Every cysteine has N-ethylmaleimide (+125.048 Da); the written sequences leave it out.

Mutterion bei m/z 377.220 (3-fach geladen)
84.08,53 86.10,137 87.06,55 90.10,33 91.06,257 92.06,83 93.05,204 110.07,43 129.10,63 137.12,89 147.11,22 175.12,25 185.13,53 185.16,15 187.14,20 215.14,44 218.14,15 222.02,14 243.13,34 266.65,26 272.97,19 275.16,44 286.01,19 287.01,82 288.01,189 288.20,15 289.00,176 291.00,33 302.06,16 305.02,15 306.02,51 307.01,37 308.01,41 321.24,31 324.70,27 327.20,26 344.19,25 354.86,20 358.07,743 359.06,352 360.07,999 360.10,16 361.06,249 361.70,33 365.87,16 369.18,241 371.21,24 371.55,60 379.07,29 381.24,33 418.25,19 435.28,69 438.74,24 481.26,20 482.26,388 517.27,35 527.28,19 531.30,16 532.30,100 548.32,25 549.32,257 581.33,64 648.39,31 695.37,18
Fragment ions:
b4: 482.26
y4: 549.32
b3: 369.18
imm L/I: 86.10
y4-NH3: 532.30
y3: 435.28
b5: 581.33
prec-NH3^3: 371.55
imm N: 87.06
y1: 185.13
y4^2: 275.16
y6^2: 381.24
y2: 321.24
y5: 648.39
y5^2: 324.70
y4-NH3^2: 266.65
prec-H2O^3: 371.21
y3-NH3: 418.25
b6: 695.37
y3^2: 218.14
Likeliest peptide: R[Label:13C(6)15N(4)]SDLVNNK[Label:13C(6)15N(2)]R[Label:13C(6)15N(4)] (secure, 99%)
Monoisotopic mass: 1128.6358 Da
Cleavages seen: 6 of 8
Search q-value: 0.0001
Order taken from the database: R1-D3

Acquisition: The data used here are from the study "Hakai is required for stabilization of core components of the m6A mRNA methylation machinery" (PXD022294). The sample was taken from Drosophila melanogaster. Conditions of this sample: strain: S2R+; material: cells; silac mix: Hakai knockdown (heavy) vs lacZ control knockdown (light), forward. Peptides were produced with trypsin as the protease. Mass spectrometer: Q Exactive Plus. Fragmentation method: HCD.